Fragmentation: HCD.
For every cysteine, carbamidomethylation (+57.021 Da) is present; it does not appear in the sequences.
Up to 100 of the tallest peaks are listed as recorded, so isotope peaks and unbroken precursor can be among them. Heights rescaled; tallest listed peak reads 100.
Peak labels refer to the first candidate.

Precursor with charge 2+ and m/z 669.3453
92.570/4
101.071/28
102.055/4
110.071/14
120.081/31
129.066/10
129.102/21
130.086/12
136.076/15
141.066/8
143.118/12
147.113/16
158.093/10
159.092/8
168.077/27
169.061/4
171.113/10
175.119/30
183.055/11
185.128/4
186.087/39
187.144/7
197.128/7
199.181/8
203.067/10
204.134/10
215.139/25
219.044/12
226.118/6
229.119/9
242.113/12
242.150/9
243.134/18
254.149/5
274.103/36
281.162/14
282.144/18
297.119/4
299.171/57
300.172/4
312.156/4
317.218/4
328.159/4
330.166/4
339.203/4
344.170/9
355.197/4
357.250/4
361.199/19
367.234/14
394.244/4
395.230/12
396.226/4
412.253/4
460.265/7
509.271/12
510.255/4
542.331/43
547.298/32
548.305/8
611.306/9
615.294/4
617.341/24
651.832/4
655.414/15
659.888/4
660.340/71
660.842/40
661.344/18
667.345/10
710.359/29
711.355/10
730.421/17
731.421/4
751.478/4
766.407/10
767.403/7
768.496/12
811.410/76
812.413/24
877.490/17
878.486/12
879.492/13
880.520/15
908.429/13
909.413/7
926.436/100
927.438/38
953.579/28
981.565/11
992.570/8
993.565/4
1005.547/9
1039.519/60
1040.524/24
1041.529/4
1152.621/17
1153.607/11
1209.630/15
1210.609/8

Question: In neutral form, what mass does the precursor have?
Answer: That works out to 1336.676 Da: (m/z − 1.00728) × 2.

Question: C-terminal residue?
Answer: It is arginine (R).

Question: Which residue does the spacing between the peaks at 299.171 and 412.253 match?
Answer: Observed difference: 113.082. Matching residue: leucine or isoleucine (L/I). Residue mass: 113.084.

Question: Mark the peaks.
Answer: a1 (101.071) | Imm-Y (136.076) | internal-GL-CO (143.118) | a2 (158.093) | Imm-W (159.092) | b2-H2O (168.077) | b2-NH3 (169.061) | internal-GL (171.113) | y1 (175.119) | b2 (186.087) | internal-LD (229.119) | b3-H2O (281.162) | b3-NH3 (282.144) | b3 (299.171) | b3+i (300.172) | internal-LDT-H2O (312.156) | internal-LDT (330.166) | y2-NH3 (344.170) | y2 (361.199) | b4-H2O (394.244) | b4-NH3 (395.230) | b4 (412.253) | y3 (460.265) | b5-H2O (509.271) | b5-NH3 (510.255) | y4 (547.298) | y4+i (548.305) | b6-NH3 (611.306) | parent-H2O(2+) (660.340) | parent-H2O(2+)+i (660.842) | parent-H2O(2+)+2i (661.344) | y5 (710.359) | y6 (811.410) | y6+i (812.413) | y7-H2O (908.429) | y7-NH3 (909.413) | y7 (926.436) | y7+i (927.438) | y8 (1039.519) | y8+i (1040.524) | y8+2i (1041.529) | y10 (1209.630)

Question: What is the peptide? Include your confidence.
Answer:
* QGLLDTYSVWR (near certain)

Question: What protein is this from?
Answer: Nicotinate phosphoribosyltransferase (NAPRT, Q6XQN6), residues 284 to 294.